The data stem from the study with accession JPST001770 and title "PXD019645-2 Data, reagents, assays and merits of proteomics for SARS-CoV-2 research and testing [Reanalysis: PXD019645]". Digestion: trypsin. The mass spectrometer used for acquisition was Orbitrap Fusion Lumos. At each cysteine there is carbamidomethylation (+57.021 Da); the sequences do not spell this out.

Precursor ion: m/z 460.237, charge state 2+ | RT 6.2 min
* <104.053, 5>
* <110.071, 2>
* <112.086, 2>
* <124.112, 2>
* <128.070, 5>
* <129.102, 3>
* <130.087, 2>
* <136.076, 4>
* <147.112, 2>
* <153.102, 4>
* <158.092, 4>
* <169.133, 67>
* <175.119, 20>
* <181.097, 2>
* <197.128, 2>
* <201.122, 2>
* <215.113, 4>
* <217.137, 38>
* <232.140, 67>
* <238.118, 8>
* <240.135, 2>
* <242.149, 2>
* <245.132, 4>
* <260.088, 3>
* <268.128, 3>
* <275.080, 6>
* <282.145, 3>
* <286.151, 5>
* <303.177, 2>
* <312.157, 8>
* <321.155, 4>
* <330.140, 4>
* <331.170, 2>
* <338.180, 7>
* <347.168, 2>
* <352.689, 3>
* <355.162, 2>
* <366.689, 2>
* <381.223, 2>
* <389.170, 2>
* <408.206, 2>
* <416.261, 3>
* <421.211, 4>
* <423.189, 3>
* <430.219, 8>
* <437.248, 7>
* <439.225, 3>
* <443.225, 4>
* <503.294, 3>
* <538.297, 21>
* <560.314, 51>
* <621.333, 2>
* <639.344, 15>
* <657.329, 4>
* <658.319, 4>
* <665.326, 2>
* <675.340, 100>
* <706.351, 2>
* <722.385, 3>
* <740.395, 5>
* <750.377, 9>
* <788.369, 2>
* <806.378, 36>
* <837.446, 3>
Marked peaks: y1 175.119 | y2 303.177 | y3 416.261 | y4 503.294 | y5 560.314 | y6 675.340 | y7 806.378 | b2 245.132 | y1-NH3 158.092 | y2-NH3 286.151 | y6-H2O 657.329 | y6-NH3 658.319 | y7-H2O 788.369 | a2 217.137 | SL internal 201.122 | LQ internal 242.149 | DGS internal 260.088 | M immonium 104.053 | R-NH3 immonium 112.086
Possible identities:
#1 LMDGSLQR | 99%
PTMs: none
Molecular formula: C37H66N12O13S
Share of listed intensity explained: 48%
Cleavages seen: 7 of 7
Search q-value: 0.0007
Neutral mass: 918.459 Da